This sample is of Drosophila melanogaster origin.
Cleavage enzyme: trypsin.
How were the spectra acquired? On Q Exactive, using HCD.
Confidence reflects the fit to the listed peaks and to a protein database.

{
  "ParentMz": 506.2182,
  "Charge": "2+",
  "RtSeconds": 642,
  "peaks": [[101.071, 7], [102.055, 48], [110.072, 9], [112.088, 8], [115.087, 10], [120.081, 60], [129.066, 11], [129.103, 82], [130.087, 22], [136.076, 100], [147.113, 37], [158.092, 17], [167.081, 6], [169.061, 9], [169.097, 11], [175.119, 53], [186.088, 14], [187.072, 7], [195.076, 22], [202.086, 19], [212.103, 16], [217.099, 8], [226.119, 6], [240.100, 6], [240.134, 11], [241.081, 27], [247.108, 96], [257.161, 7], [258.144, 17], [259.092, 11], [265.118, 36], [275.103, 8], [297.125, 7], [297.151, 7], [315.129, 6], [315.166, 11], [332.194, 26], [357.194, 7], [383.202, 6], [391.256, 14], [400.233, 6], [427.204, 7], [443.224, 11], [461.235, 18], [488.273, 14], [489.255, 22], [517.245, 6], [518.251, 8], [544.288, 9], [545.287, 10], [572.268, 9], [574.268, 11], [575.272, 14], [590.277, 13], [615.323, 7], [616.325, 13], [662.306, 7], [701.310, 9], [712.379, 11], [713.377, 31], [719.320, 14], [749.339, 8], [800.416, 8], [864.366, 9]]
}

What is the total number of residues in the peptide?
8 residues long.

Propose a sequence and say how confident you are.
EYEEEGQK
Reliability: 0.99

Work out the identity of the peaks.
147.113 is y1, 332.194 is y3, 461.235 is y4, 590.277 is y5, 719.320 is y6, 129.103 is y1-H2O, 130.087 is y1-NH3, 257.161 is y2-H2O, 258.144 is y2-NH3, 315.166 is y3-NH3, 443.224 is y4-H2O, 572.268 is y5-H2O, 701.310 is y6-H2O, 864.366 is y7-H2O, 275.103 is b2-H2O, 102.055 is a1, 265.118 is a2, 315.129 is internal-EGQ, 101.071 is Imm-Q, 136.076 is Imm-Y

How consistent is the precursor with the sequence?
The calculated m/z is 506.2169, so the error is +2.5 ppm.

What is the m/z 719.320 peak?
m/z 719.320 = y6; the last 6 residues (EEEGQK), charge 1+.